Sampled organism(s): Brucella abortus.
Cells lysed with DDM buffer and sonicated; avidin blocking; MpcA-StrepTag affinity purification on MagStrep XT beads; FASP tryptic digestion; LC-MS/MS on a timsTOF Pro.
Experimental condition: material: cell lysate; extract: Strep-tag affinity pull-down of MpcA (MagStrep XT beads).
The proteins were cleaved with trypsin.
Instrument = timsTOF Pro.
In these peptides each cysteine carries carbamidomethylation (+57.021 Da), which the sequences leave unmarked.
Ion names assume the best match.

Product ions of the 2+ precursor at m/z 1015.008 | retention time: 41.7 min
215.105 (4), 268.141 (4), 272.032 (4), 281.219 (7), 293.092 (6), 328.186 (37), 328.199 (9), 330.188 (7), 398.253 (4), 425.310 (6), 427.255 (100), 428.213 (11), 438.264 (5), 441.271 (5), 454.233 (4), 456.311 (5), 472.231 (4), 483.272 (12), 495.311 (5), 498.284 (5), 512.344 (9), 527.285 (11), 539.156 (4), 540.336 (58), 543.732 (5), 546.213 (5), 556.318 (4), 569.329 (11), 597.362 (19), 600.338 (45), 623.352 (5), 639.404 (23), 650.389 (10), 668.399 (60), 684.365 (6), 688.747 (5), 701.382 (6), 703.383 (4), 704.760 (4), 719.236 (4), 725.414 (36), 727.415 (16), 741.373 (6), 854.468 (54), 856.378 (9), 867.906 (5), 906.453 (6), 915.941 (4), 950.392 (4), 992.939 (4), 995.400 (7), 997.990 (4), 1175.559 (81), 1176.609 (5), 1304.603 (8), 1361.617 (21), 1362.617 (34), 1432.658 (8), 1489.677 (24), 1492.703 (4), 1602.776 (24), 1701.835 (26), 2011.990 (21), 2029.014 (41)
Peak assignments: 600.34 (y5), 701.38 (y6), 1175.56 (y10), 1304.60 (y11), 1361.62 (y12), 1432.66 (y13), 1489.68 (y14), 1602.78 (y15), 1701.84 (y16), 215.11 (b2), 328.19 (b3), 427.26 (b4), 540.34 (b5), 597.36 (b6), 668.40 (b7), 725.41 (b8), 854.47 (b9), 684.37 (y6-17), 650.39 (b7-18), 512.34 (a5), 2029.01 (precursor), 425.31 (internal-VIVL), 454.23 (internal-PENI), 1362.62 (y12 13C)
Putative IDs:
- DVIVLGAGEPDFDTPENIK, probability 99%
Monoisotopic mass: 2028.0052 Da; Explained intensity: 72%; Bonds covered: 10 of 18; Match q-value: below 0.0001; Measured neutral mass: 2028.001 Da